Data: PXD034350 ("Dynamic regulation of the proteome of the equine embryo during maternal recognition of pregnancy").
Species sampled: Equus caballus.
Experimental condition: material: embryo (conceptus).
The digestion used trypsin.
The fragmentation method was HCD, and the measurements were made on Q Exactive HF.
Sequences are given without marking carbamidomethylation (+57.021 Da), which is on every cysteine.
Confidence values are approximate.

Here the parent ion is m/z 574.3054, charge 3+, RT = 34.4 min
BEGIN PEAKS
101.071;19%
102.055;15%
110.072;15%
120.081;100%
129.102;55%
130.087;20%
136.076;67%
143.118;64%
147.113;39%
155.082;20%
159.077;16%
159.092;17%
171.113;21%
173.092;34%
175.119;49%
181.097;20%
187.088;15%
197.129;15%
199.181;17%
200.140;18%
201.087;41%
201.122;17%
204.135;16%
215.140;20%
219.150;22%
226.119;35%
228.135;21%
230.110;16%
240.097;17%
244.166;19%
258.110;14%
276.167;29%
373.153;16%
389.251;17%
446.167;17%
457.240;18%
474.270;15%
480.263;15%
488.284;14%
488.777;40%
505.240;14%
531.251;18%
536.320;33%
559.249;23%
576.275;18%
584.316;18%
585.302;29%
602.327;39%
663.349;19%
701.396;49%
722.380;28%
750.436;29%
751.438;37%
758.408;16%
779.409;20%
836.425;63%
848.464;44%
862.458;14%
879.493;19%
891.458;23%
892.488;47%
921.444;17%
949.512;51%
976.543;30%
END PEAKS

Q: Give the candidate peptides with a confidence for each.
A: LGGNYAPTVFVQQQAK
Assignment confidence: 0.98
Close rivals: none in contention

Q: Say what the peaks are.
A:
mz,ion
147.113,y_1
474.270,y_4
602.327,y_5
701.396,y_6
848.464,y_7
171.113,b_2
228.135,b_3
505.240,b_5
576.275,b_6
129.102,y_1-H2O
130.087,y_1-NH3
201.122,y_2-NH3
457.240,y_4-NH3
585.302,y_5-NH3
559.249,b_6-NH3
143.118,a_2
200.140,a_3
101.071,Imm-Q
120.081,Imm-F
136.076,Imm-Y

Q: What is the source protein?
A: Branched-chain-amino-acid aminotransferase (BCAT2, A0A9L0TSN4), residues 290 to 305.

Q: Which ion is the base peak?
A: The signal at m/z 120.081 is annotated Imm-F: the immonium ion of phenylalanine.

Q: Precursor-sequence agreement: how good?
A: The computed m/z is 574.3054; the error is therefore 0.0 ppm.

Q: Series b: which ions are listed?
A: b2, b3, b5 and b6.